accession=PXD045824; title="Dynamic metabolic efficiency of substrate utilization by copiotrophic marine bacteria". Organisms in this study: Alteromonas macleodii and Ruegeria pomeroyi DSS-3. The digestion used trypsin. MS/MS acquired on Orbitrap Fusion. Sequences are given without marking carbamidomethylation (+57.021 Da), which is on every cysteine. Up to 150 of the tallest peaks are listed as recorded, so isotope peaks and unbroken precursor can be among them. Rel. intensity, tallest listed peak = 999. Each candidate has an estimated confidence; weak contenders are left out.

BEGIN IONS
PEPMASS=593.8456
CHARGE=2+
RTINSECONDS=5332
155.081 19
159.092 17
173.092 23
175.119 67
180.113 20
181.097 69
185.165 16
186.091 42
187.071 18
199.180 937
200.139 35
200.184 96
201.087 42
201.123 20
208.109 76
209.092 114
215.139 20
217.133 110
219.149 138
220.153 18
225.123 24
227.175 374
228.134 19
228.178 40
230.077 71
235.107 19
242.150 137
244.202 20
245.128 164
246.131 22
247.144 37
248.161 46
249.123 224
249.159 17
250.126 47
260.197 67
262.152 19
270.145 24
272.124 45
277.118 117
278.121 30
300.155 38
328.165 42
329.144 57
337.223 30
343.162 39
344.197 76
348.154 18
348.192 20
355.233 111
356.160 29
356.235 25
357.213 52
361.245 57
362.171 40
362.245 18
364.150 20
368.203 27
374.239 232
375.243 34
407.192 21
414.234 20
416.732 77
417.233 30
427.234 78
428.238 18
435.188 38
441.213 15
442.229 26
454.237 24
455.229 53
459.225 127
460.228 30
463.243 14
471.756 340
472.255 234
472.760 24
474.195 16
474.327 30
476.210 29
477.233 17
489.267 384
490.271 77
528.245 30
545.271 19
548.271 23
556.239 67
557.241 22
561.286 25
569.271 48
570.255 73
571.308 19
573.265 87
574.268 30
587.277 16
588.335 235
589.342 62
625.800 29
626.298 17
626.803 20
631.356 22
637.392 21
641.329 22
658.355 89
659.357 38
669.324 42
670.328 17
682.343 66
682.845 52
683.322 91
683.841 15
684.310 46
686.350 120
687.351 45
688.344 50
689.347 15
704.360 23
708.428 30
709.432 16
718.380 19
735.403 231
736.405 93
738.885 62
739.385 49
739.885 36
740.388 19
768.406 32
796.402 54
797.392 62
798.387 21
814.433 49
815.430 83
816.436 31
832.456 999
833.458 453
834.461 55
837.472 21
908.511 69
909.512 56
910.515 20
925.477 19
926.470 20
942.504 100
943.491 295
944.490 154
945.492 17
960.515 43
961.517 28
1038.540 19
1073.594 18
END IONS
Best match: IIQPFVDNLK (almost certain)
Mods: none | Intensity explained: 69% | Backbone bonds with an ion: 8 of 9 | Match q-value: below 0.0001 | Source protein: Oligopeptide/dipeptide uptake family ABC transporter, periplasmic substrate-binding protein (yejA, Q5LMM6) | Position in protein: 487-496 | Species: Ruegeria pomeroyi | Measured neutral mass: 1185.677 Da
Fragment ions:
199.180	a2
200.139	NL-28 internal
200.184	a2 iso1
217.133	PF-28 internal
219.149	FV-28 internal
220.153	FV-28 internal iso1
227.175	b2
228.134	NL internal
228.178	b2 iso1
230.077	DN internal
242.150	IQ internal
245.128	PF internal
246.131	PF internal iso1
247.144	FV internal
260.197	y2
329.144	VDN internal
337.223	b3-18
343.162	DNL internal
344.197	PFV internal
355.233	b3
356.235	b3 iso1
357.213	y3-17
362.171	FVD internal
368.203	y6(2+)
374.239	y3
375.243	y3 iso1
416.732	y7(2+)
417.233	y7(2+) iso1
442.229	VDNL internal
459.225	PFVD internal
460.228	PFVD internal iso1
471.756	y8-18(2+)
472.255	QPFV internal
476.210	FVDN internal
489.267	y4
490.271	y4 iso1
571.308	y5-17
573.265	PFVDN internal
574.268	PFVDN internal iso1
588.335	y5
589.342	y5 iso1
686.350	PFVDNL internal
687.351	PFVDNL internal iso1
718.380	y6-17
735.403	y6
736.405	y6 iso1
815.430	y7-17
816.436	y7-17 iso1
832.456	y7
833.458	y7 iso1
834.461	y7 iso2
942.504	y8-18
943.491	y8-17
944.490	y8-17 iso1
945.492	y8-17 iso2
960.515	y8
961.517	y8 iso1
1073.594	y9
Looks chimeric with: FEAEAYILTK (2+), giving y2 248.161, b2 277.118, b3 348.154, y3 361.245, y4 474.327, y5 637.392, y6 708.428, y7 837.472, y8 908.511